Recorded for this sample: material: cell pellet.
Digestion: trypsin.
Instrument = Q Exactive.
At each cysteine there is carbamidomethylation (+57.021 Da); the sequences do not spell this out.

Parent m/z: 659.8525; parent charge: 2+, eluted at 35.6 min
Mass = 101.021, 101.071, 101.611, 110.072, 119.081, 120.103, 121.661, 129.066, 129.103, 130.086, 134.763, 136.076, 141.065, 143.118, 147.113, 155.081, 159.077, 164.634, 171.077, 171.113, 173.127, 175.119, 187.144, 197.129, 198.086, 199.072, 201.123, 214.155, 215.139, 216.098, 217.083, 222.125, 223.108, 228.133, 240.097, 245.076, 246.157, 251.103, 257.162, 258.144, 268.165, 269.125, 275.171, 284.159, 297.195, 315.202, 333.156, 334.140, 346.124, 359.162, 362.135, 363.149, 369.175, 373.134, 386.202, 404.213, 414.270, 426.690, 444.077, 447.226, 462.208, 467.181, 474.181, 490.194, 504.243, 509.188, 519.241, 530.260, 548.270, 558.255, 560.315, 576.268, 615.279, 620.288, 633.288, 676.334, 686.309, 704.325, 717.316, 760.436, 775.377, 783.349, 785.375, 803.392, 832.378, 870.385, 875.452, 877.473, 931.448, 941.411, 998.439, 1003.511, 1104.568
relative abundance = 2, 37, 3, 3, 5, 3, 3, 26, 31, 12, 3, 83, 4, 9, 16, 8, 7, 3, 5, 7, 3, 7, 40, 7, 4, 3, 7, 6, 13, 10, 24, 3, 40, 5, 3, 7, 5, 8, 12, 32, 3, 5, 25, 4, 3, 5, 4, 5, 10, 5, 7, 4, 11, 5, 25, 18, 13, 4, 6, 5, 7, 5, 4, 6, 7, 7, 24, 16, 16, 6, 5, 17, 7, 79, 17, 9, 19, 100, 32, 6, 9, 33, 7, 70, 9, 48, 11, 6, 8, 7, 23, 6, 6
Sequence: TLTQDTVIANSR (prob. 0.90)
Mods: none
Calculated mass: 1317.6888 Da
Mass error: +1.2 ppm
Explained intensity: 11%
Backbone bonds with an ion: 7 of 11
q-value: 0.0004
Peak labels: 175.119 is y1 | 447.226 is y4 | 560.315 is y5 | 760.436 is y7 | 875.452 is y8 | 1003.511 is y9 | 1104.568 is y10 | 215.139 is b2 | 359.162 is y3-NH3 | 197.129 is b2-H2O | 187.144 is a2 | 101.071 is imm Q